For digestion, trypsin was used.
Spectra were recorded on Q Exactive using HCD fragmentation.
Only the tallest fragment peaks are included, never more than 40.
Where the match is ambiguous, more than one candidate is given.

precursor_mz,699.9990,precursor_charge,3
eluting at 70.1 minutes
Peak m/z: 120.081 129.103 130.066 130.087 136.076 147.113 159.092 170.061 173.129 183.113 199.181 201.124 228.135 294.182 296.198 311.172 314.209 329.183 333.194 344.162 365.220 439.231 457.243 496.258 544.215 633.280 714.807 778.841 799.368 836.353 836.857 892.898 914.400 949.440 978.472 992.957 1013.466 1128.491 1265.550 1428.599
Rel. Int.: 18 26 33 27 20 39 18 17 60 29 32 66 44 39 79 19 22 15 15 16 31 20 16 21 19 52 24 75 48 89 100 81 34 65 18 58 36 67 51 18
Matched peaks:
120.081 Imm-F
129.103 y1-H2O
130.087 y1-NH3
136.076 Imm-Y
147.113 y1
173.129 a2
183.113 y3(2+)
201.124 b2
294.182 y2
296.198 b3-H2O
314.209 b3
365.220 y3
496.258 y4
633.280 y11(2+)
714.807 y12(2+)
778.841 y14(2+)
799.368 y7
836.353 y15(2+)
836.857 y15(2+)+i
892.898 y16(2+)
914.400 y8
949.440 y17(2+)
992.957 y18(2+)
1013.466 y9
1128.491 y10
1265.550 y11
Proposed sequence: LSLLDGAYHDVDSSEMAFK - 0.99
Mods: none; Chemical formula: C92H140N22O32S; Calculated mass: 2096.9725 Da; Precursor mass error: +1.3 ppm; Backbone bonds with an ion: 15 of 18; Observed mass: 2096.975 Da; Stretches of unproven order: G6-A7, S13-E15